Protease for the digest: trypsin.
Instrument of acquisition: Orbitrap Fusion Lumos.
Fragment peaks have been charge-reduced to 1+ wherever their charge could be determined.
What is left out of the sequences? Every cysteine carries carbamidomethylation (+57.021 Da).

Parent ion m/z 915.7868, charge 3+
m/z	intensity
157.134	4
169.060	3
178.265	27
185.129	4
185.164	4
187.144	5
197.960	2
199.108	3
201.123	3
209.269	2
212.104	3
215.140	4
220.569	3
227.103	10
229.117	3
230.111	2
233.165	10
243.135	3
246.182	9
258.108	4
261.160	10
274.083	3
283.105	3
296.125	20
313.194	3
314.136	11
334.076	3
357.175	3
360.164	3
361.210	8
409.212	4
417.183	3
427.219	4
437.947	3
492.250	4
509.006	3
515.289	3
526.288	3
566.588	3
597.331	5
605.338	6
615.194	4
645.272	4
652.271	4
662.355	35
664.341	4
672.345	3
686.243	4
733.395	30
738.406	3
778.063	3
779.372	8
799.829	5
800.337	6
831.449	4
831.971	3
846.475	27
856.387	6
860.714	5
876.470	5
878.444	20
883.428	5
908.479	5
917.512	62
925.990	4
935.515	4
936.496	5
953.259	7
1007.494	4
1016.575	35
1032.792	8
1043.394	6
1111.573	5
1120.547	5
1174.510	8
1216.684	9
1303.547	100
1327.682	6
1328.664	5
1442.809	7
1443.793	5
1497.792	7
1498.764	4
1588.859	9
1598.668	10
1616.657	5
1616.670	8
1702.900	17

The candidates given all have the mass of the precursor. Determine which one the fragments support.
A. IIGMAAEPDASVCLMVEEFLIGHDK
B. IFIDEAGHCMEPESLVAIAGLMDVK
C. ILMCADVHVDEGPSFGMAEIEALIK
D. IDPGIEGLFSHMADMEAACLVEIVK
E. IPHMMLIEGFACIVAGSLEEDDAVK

(B)
Ion types: b and y; matched: 0 for A, 18 for B, 1 for C, 2 for D and 1 for E.

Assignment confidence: 90%
Ion assignments: 157.134 int. AI-CO, 185.129 int. AI, 199.108 int. EP-CO, 201.123 int. SL, 227.103 int. EP, 229.117 int. ID, 233.165 a2, 246.182 y2, 258.108 int. EAG, 261.160 b2, 296.125 int. PES-H2O, 314.136 int. PES, 361.210 y3, 417.183 int. GLMD, 427.219 int. PESL, 492.250 y4, 526.288 int. PESLV, 605.338 y5, 652.271 b11^2+, 662.355 y6, 733.395 y7, 799.829 b14-H2O^2+, 800.337 b14-H2O^2+ isotope, 846.475 y8, 856.387 b15-H2O^2+, 883.428 b8, 917.512 y9, 1016.575 y10, 1174.510 b10, 1216.684 y12, 1303.547 b11, 1442.809 y14, 1598.668 b14-H2O, 1616.670 b14, 1702.900 y16